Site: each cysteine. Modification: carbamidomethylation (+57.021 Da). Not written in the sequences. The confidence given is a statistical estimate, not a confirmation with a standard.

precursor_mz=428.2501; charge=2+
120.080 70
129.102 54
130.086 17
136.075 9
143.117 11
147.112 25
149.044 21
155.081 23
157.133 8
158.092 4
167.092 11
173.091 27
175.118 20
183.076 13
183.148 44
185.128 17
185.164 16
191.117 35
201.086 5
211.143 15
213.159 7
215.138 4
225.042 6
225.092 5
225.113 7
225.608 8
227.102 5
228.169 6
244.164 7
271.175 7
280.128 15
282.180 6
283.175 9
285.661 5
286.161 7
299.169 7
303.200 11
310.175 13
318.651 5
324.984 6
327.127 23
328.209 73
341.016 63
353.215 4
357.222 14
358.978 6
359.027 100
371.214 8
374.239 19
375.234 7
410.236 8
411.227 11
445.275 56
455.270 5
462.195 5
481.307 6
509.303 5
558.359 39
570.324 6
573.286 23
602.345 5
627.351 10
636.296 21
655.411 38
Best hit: EAPLAAGVK
ID confidence: 99%
Other candidates: none in contention
Formula: C38H66N10O12; Error: -0.6 ppm; Neutral mass: 854.486 Da
Annotation:
120.080 70 unassigned
129.102 54 y1-18
130.086 17 y1-17
136.075 9 unassigned
143.117 11 unassigned
147.112 25 y1
149.044 21 unassigned
155.081 23 unassigned
157.133 8 unassigned
158.092 4 unassigned
167.092 11 unassigned
173.091 27 a2
175.118 20 unassigned
183.076 13 b2-18
183.148 44 unassigned
185.128 17 unassigned
185.164 16 unassigned
191.117 35 unassigned
201.086 5 b2
211.143 15 unassigned
213.159 7 unassigned
215.138 4 unassigned
225.042 6 unassigned
225.092 5 unassigned
225.113 7 unassigned
225.608 8 unassigned
227.102 5 unassigned
228.169 6 y2-18
244.164 7 unassigned
271.175 7 unassigned
280.128 15 b3-18
282.180 6 int APL
283.175 9 unassigned
285.661 5 unassigned
286.161 7 unassigned
299.169 7 int AAGV
303.200 11 y3
310.175 13 unassigned
318.651 5 unassigned
324.984 6 unassigned
327.127 23 unassigned
328.209 73 y7^2
341.016 63 unassigned
353.215 4 int APLA
357.222 14 unassigned
358.978 6 unassigned
359.027 100 unassigned
371.214 8 unassigned
374.239 19 y4
375.234 7 unassigned
410.236 8 int PLAAG
411.227 11 unassigned
445.275 56 y5
455.270 5 unassigned
462.195 5 unassigned
481.307 6 unassigned
509.303 5 int PLAAGV
558.359 39 y6
570.324 6 unassigned
573.286 23 unassigned
602.345 5 unassigned
627.351 10 unassigned
636.296 21 unassigned
655.411 38 y7

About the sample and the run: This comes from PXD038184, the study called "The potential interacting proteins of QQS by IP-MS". Derived from Arabidopsis thaliana. Experimental condition: material: anthers; time: flower stage 12-15; extract: immunoprecipitate. The sample was digested using trypsin. Fragmentation was carried out by HCD, with LTQ as the instrument.